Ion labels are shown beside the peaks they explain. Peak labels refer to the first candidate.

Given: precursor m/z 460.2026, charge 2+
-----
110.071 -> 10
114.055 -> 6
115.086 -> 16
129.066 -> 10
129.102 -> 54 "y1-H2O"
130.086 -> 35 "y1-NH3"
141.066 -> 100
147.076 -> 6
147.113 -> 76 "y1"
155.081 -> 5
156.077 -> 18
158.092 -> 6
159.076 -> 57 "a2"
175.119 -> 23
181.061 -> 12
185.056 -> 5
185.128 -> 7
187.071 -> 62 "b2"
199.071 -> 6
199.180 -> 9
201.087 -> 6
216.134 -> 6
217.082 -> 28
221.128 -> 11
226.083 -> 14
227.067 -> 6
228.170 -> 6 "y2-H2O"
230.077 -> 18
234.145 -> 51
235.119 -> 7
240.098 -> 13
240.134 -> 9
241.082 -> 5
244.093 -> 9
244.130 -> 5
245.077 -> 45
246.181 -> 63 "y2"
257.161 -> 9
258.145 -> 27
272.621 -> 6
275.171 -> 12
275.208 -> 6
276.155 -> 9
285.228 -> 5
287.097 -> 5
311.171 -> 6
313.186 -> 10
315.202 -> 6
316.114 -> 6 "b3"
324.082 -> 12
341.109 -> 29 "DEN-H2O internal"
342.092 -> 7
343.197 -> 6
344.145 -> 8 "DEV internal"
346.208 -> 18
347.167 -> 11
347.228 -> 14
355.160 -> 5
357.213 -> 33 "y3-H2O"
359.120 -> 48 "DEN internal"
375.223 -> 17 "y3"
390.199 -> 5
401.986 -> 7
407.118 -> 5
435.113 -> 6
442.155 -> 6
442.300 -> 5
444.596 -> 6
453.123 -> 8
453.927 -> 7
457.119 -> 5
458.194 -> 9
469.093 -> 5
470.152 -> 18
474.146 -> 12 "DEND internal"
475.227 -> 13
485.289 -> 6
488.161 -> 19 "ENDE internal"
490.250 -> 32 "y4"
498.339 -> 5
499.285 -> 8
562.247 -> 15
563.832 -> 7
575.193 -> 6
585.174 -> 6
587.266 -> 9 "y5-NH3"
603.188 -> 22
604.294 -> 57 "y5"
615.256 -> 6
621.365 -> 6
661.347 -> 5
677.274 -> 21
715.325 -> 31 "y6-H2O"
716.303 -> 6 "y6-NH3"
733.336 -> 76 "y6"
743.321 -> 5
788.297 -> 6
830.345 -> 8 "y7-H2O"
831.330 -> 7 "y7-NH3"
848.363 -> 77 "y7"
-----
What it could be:
  ADENDEVK	confident, 99%
Mods: none
Formula: C36H58N10O18
Precursor error: -2.6 ppm
Matched intensity: 49%
Cleavages seen: 7 of 7
From protein: Golgin subfamily A member 2 (GOLGA2, Q08379)
Species: Homo sapiens
Order taken from the database: none

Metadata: Sample origin: Homo sapiens. Recorded for this sample: clinical group: histologically normal; time: adult; material: prostate; extract: basic reversed-phase peptide fractionation; method: basic reversed-phase fractionation, LTQ Orbitrap Elite; fraction: 03. The sample was digested using trypsin. Fragmentation | HCD.